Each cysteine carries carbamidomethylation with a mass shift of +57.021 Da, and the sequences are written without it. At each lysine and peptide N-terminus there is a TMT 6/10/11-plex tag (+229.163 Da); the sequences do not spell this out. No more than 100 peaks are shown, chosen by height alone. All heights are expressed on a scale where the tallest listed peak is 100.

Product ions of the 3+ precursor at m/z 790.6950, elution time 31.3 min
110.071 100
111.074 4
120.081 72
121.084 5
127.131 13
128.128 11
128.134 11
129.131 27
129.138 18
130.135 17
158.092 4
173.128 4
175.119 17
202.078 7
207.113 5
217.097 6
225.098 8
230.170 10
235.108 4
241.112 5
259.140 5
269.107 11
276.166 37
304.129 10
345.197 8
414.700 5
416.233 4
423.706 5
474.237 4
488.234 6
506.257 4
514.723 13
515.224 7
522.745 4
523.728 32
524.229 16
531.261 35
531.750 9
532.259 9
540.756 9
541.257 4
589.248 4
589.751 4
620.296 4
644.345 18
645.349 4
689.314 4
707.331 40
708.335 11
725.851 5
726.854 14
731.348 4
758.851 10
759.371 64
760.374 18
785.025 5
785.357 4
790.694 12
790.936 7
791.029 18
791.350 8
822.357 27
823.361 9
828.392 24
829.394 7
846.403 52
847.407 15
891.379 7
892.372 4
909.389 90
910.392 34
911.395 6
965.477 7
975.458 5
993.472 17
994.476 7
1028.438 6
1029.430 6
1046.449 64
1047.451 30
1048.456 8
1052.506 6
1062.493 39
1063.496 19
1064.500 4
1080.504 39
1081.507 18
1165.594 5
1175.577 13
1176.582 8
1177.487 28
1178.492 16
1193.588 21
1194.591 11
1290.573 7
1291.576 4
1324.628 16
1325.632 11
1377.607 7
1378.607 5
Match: DADLDSFSLMHSDSNTETR [99%]
Modifications: only the fixed ones
Bonds covered: 17 of 18
Source protein: Outer membrane protein beta-barrel domain-containing protein (EU348_04820, A0A411DJK1)
Protein positions: 354-372
What each peak is: {"110.071": "immonium H", "111.074": "immonium H iso1", "120.081": "immonium F", "121.084": "immonium F iso1", "127.131": "tag reporter", "128.128": "tag reporter", "128.134": "tag reporter", "129.131": "tag reporter", "129.138": "tag reporter", "130.135": "tag reporter", "158.092": "y1-NH3", "175.119": "y1", "207.113": "int SF-CO", "217.097": "int SF-H2O", "225.098": "int HS", "230.170": "whole tag", "235.108": "int SF", "241.112": "int MH-CO", "259.140": "y2-NH3", "269.107": "int MH", "276.166": "y2", "345.197": "b1", "416.233": "b2", "506.257": "y4", "514.723": "y9-H2O++", "515.224": "y9-H2O++ iso1", "523.728": "y9++", "524.229": "y9++ iso1", "531.261": "b3", "532.259": "b3 iso1", "589.248": "y10++", "589.751": "y10++ iso1", "620.296": "y5", "644.345": "b4", "645.349": "b4 iso1", "707.331": "y6", "708.335": "y6 iso1", "731.348": "b11++", "759.371": "b5", "760.374": "b5 iso1", "785.025": "prec-NH3+++", "785.357": "prec-NH3+++ iso1", "790.694": "prec+++", "791.029": "prec+++ iso1", "822.357": "y7", "823.361": "y7 iso1", "828.392": "b6-H2O", "829.394": "b6-H2O iso1", "846.403": "b6", "847.407": "b6 iso1", "891.379": "y8-H2O", "892.372": "y8-NH3", "909.389": "y8", "910.392": "y8 iso1", "911.395": "y8 iso2", "965.477": "a7", "975.458": "b7-H2O", "993.472": "b7", "994.476": "b7 iso1", "1028.438": "y9-H2O", "1029.430": "y9-NH3", "1046.449": "y9", "1047.451": "y9 iso1", "1048.456": "y9 iso2", "1052.506": "a8", "1062.493": "b8-H2O", "1063.496": "b8-H2O iso1", "1064.500": "b8-H2O iso2", "1080.504": "b8", "1081.507": "b8 iso1", "1165.594": "a9", "1175.577": "b9-H2O", "1176.582": "b9-H2O iso1", "1177.487": "y10", "1178.492": "y10 iso1", "1193.588": "b9", "1194.591": "b9 iso1", "1290.573": "y11", "1291.576": "y11 iso1", "1324.628": "b10", "1325.632": "b10 iso1", "1377.607": "y12", "1378.607": "y12 iso1"}

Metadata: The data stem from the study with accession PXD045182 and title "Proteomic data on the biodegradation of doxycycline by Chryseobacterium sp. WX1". This sample is of Chryseobacterium sp. P567 origin. Sample conditions: strain: WX1; material: cells; time: 24 h; medium: doxycycline degradation medium. Proteins were cut into peptides with trypsin. Fragmentation by HCD; spectra measured on Orbitrap Exploris 480.